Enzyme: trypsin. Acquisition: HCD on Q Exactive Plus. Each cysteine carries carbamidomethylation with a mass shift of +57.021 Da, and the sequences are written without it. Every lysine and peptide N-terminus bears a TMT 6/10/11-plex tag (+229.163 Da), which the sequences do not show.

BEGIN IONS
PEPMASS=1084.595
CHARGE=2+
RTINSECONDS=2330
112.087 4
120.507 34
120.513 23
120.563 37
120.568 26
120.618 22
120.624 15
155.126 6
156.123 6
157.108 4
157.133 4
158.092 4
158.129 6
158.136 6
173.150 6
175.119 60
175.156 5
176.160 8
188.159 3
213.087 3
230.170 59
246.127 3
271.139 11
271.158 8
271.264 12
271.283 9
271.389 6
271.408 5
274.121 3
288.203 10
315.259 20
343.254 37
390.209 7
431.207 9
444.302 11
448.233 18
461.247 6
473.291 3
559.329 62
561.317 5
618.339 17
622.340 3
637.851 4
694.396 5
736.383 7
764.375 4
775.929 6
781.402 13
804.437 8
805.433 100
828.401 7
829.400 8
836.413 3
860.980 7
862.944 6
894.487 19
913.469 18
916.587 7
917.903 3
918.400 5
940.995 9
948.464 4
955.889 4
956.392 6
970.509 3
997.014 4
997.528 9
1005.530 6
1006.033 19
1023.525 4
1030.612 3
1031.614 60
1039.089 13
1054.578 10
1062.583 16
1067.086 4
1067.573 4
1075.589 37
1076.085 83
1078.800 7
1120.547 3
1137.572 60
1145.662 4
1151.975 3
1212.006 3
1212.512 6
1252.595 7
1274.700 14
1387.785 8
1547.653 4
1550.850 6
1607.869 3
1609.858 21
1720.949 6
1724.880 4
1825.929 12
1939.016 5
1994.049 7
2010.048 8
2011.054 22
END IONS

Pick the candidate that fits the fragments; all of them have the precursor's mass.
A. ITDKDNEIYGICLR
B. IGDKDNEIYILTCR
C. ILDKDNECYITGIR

Option A: ITDKDNEIYGICLR.

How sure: 99%
Peak labels: {"imm(R-NH3)": 112.087, "y(1)-H2O": 157.108, "y(1)-NH3": 158.092, "y(1)": 175.119, "tag ion": 230.170, "int IC-CO": 246.127, "int IC": 274.121, "y(2)": 288.203, "a(1)": 315.259, "b(1)": 343.254, "y(3)-NH3": 431.207, "b(2)": 444.302, "y(3)": 448.233, "int DK": 473.291, "b(3)": 559.329, "y(4)": 561.317, "y(5)": 618.339, "b(7)²⁺": 637.851, "b(8)²⁺": 694.396, "y(6)-NH3": 764.375, "b(9)²⁺": 775.929, "y(6)": 781.402, "b(10)²⁺": 804.437, "y(11)²⁺": 805.433, "b(11)²⁺": 860.980, "y(12)²⁺": 862.944, "y(7)": 894.487, "y(13)²⁺": 913.469, "b(4)": 916.587, "b(12)²⁺": 940.995, "b(13)²⁺": 997.528, "y(8)": 1023.525, "b(5)": 1031.614, "parent-H2O²⁺": 1075.589, "parent-NH3²⁺": 1076.085, "y(9)-NH3": 1120.547, "y(9)": 1137.572, "b(6)": 1145.662, "y(10)": 1252.595, "b(7)": 1274.700, "b(8)": 1387.785, "b(9)": 1550.850, "b(10)": 1607.869, "y(11)": 1609.858, "b(11)": 1720.949, "y(12)": 1724.880, "y(13)": 1825.929, "b(13)": 1994.049}